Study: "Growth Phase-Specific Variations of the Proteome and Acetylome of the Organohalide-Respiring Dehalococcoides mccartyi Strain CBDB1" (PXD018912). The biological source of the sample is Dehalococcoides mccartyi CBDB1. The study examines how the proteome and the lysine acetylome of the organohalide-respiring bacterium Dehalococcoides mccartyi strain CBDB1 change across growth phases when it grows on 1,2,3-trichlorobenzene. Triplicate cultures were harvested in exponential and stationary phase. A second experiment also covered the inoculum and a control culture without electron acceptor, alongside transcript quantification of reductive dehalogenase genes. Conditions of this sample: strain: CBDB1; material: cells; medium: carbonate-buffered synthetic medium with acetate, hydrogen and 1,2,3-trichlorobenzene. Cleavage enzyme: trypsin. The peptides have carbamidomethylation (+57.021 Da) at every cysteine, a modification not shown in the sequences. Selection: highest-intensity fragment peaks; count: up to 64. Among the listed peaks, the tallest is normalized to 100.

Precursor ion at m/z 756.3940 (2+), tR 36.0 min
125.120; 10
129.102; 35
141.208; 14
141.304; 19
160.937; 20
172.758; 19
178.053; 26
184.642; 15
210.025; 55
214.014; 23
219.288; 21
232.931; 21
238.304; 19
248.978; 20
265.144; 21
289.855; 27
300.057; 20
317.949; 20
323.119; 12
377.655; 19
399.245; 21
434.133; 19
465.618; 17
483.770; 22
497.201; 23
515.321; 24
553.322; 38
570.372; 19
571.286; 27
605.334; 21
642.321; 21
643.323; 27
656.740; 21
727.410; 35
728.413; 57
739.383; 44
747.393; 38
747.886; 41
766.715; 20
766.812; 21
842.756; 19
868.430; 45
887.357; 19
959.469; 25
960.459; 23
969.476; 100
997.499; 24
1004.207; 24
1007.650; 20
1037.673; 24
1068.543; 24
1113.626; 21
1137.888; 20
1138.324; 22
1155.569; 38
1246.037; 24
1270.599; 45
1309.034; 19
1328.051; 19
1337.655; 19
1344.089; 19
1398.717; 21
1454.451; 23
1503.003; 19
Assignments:
m/z 553.32: y5
m/z 739.38: y7
m/z 747.39: prec-18^2
m/z 747.89: prec-17^2
m/z 868.43: y8
m/z 959.47: b9
m/z 969.48: y9
m/z 1068.54: y10
m/z 1155.57: y11
m/z 1270.60: y12
m/z 1337.66: b13
Peptide: KLDSVTEADLGHAR [99%]
Precursor mass error: -0.3 ppm
Explained intensity: 28%
Bonds covered: 8 of 13
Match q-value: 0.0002
Organism: Dehalococcoides mccartyi
Precursor neutral mass: 1510.773 Da
Stretches of unproven order: K1-L2, A8-D9, L10-A13